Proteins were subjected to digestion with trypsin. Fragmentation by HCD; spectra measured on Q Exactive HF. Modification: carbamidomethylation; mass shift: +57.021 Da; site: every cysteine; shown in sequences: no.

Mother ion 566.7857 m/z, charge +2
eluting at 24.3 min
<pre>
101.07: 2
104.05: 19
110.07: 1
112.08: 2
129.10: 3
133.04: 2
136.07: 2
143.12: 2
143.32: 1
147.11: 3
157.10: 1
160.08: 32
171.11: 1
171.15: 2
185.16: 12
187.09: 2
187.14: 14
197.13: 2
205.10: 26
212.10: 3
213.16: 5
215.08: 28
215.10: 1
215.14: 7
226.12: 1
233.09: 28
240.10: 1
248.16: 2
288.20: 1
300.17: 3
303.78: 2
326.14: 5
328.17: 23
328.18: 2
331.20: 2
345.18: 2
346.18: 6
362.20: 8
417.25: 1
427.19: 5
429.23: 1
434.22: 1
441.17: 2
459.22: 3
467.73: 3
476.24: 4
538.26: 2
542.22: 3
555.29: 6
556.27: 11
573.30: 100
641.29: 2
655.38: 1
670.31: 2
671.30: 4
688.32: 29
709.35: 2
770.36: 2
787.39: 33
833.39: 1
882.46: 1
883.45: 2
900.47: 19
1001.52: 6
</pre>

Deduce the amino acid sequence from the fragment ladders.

Taking the precursor at m/z 566.7857 with its charge of 2+, we get a neutral mass of 1131.557 Da.

From a start of water plus a proton (19.018), the y ions read from the C-terminal end:
y1 147.11: +128.09 = K
y2 248.16: +101.05 = T
y3 362.20: +114.04 = N
y4 476.24: +114.04 = N
y5 573.30: +97.06 = P
y6 688.32: +115.02 = D
y7 787.39: +99.07 = V
y8 900.47: +113.08 = L/I
y9 1001.52: +101.05 = T
Beyond the last y ion, up to the whole peptide (MH+): 131.04 = M

Series: b; read from: N-terminus; start: a proton (1.007):
b2 233.09: +232.08 = a mass that would fit M + T
b3 346.18: +113.09 = L/I

The matching sequence is MTIVDPNNTK, which has a calculated mass of 1131.559 Da. The masses do not tell L from I, so that choice is not read from the ladders.

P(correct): 99%
Identified fragments:
  104.05 imm(M)
  129.10 y1-H2O
  147.11 y1
  185.16 int IV-CO
  187.14 int TI-CO
  197.13 int TI-H2O
  205.10 a2
  212.10 int PN
  213.16 int IV
  215.08 b2-H2O
  215.10 int VD
  215.14 int TI
  233.09 b2
  248.16 y2
  326.14 int PNN
  328.17 b3-H2O
  328.18 int IVD
  345.18 y3-NH3
  346.18 b3
  362.20 y3
  427.19 int PNNT
  429.23 int TIVD
  441.17 int DPNN
  459.22 y4-NH3
  476.24 y4
  555.29 y5-H2O
  556.27 y5-NH3
  573.30 y5
  670.31 y6-H2O
  671.30 y6-NH3
  688.32 y6
  770.36 y7-NH3
  787.39 y7
  882.46 y8-H2O
  883.45 y8-NH3
  900.47 y8
  1001.52 y9